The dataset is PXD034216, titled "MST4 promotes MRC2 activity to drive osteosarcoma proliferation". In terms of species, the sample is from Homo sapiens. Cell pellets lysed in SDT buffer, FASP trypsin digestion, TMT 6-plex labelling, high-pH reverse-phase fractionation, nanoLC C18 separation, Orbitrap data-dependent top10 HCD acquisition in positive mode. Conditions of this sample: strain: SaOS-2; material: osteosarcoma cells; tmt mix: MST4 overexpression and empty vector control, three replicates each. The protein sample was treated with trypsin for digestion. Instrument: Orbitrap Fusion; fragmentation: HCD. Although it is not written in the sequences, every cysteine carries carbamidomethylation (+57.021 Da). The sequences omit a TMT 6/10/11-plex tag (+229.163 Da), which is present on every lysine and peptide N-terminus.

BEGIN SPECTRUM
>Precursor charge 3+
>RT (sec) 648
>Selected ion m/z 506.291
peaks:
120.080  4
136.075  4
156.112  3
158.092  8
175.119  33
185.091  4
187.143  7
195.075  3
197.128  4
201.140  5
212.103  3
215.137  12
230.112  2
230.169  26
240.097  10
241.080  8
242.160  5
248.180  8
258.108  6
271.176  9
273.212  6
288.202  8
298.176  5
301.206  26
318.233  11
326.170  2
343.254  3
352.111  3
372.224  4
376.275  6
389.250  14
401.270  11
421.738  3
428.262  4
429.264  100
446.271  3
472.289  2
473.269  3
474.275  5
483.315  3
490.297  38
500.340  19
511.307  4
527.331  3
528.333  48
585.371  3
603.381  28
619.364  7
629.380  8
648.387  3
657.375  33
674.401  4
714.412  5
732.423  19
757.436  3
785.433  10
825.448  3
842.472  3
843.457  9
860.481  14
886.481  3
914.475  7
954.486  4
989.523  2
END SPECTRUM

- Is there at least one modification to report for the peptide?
  Nope.

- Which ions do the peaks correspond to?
  y(1) 175.119
y(2) 288.202
y(3) 389.250
y(4) 490.297
y(5) 603.381
y(6) 732.423
y(7) 860.481
y(8) 989.523
b(1) 301.206
b(2) 429.264
b(3) 528.333
b(4) 657.375
b(5) 785.433
b(6) 914.475
y(1)-NH3 158.092
y(2)-NH3 271.176
y(3)-NH3 372.224
y(4)-H2O 472.289
y(4)-NH3 473.269
y(5)-H2O 585.371
y(6)-H2O 714.412
y(7)-H2O 842.472
y(7)-NH3 843.457
y(7)-H2O 2+ 421.738
b(3)-NH3 511.307
a(1) 273.212
a(2) 401.270
a(3) 500.340
a(4) 629.380
a(5) 757.436
a(6) 886.481
int LT-CO 187.143
int LT-H2O 197.128
int LT 215.137
int EQ-CO 230.112
int EQ-H2O 240.097
int EQ 258.108
cleaved tag 230.169

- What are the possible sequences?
  AQVEQELTTLR
Probability: 99%

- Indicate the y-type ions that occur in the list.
  y1, y2, y3, y4, y5, y6, y7 and y8.